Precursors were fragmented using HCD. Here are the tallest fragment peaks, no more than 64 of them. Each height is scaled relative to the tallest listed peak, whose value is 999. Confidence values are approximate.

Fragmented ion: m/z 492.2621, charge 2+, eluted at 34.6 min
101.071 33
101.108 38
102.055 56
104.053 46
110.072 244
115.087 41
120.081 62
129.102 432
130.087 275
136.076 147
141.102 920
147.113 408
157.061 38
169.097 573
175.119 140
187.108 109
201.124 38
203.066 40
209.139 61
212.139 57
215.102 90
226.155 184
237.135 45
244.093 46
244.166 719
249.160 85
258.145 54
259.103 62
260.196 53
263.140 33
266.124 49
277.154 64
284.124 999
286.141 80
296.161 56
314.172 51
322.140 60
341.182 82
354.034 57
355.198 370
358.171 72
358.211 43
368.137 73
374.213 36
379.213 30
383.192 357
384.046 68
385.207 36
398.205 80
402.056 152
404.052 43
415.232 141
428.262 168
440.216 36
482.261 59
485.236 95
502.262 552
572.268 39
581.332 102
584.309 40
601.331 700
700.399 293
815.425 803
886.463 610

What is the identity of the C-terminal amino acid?
Residue: lysine (K).

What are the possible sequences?
PADVVSGNPK
Certainty: 99%

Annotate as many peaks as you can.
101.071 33 unassigned
101.108 38 immonium K
102.055 56 unassigned
104.053 46 unassigned
110.072 244 unassigned
115.087 41 unassigned
120.081 62 unassigned
129.102 432 y1-H2O+
130.087 275 y1-NH3+
136.076 147 unassigned
141.102 920 a2+
147.113 408 y1+
157.061 38 unassigned
169.097 573 b2+
175.119 140 unassigned
187.108 109 internal VS
201.124 38 unassigned
203.066 40 unassigned
209.139 61 unassigned
212.139 57 unassigned
215.102 90 internal DV
226.155 184 y2-H2O+
237.135 45 unassigned
244.093 46 unassigned
244.166 719 y2+
249.160 85 unassigned
258.145 54 unassigned
259.103 62 internal SGN
260.196 53 unassigned
263.140 33 unassigned
266.124 49 unassigned
277.154 64 unassigned
284.124 999 b3+
286.141 80 internal ADV
296.161 56 unassigned
314.172 51 internal DVV
322.140 60 unassigned
341.182 82 y3-NH3+
354.034 57 unassigned
355.198 370 a4+
358.171 72 internal VSGN
358.211 43 y3+
368.137 73 unassigned
374.213 36 unassigned
379.213 30 unassigned
383.192 357 b4+
384.046 68 unassigned
385.207 36 internal ADVV
398.205 80 y4-NH3+
402.056 152 unassigned
404.052 43 unassigned
415.232 141 y4+
428.262 168 unassigned
440.216 36 unassigned
482.261 59 b5+
485.236 95 y5-NH3+
502.262 552 y5+
572.268 39 unassigned
581.332 102 unassigned
584.309 40 y6-NH3+
601.331 700 y6+
700.399 293 y7+
815.425 803 y8+
886.463 610 y9+

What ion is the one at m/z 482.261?
m/z 482.261 is assigned as b5+, that is, the first 5 residues (PADVV), charge 1+.